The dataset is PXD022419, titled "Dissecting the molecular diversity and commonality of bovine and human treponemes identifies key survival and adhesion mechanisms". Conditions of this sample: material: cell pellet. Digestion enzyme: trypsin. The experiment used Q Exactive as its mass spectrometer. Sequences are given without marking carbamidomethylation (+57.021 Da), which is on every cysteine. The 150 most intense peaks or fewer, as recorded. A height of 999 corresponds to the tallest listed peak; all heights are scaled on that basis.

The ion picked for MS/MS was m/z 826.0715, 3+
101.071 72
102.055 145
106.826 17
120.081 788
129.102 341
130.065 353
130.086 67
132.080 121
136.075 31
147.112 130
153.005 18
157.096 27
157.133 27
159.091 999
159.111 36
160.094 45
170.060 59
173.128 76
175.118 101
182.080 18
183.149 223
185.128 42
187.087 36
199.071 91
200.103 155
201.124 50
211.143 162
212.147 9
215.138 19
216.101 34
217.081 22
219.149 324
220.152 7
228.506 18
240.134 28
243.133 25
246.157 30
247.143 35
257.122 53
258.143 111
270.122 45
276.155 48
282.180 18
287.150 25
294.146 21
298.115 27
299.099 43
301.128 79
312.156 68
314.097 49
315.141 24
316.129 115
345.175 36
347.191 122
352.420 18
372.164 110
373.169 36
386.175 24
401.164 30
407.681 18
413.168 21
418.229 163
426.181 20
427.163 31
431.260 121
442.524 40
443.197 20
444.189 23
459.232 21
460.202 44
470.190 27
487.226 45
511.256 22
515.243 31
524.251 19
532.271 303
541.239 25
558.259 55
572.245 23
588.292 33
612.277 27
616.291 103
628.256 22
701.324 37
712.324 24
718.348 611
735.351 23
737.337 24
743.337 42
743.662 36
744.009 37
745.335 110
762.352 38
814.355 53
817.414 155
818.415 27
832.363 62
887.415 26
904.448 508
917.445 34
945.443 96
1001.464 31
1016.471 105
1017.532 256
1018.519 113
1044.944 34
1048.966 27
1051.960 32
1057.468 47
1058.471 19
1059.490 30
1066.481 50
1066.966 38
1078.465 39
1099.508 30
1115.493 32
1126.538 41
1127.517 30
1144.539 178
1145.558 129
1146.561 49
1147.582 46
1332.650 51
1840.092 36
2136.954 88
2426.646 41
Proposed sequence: SKEDGVESLAQWELSVWNAAEK (prob. 0.99)
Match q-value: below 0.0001; Source protein: Uncharacterized protein (HMPREF9195_00673, A0AA87NUT8); Precursor neutral mass: 2475.193 Da
Matched peaks: 101.071 imm(Q), 102.055 imm(E), 129.102 y1-H2O+, 130.065 y2-NH3++, 130.086 y1-NH3+, 147.112 y1+, 157.096 int(GV), 157.133 int(LA-CO), 159.091 imm(W), 160.094 imm(W) M+1, 173.128 int(SL-CO), 185.128 int(LA), 199.071 int(ES-H2O), 200.103 int(AQ), 201.124 int(SL), 215.138 int(EL-CO), 217.081 int(ES), 243.133 int(EL), 257.122 int(NAA), 258.143 y2-H2O+, 276.155 y2+, 287.150 int(QW-CO), 298.115 int(WE-H2O), 301.128 int(WN), 315.141 int(QW), 316.129 int(WE), 345.175 b3+, 347.191 y3+, 372.164 int(WNA), 373.169 int(KED), 401.164 int(EDGV), 407.681 b8-H2O++, 418.229 y4+, 444.189 int(QWE), 460.202 b4+, 487.226 int(SVWN), 515.243 y5-NH3+, 532.271 y5+, 588.292 a6+, 616.291 b6+, 701.324 y6-NH3+, 718.348 y6+, 745.335 b7+, 814.355 b8-H2O+, 817.414 y7+, 818.415 y7+ M+1, 832.363 b8+, 887.415 y8-NH3+, 904.448 y8+, 945.443 b9+, 1016.471 b10+, 1017.532 y9+, 1126.538 b11-H2O+, 1127.517 b11-NH3+, 1144.539 b11+, 1332.650 y11+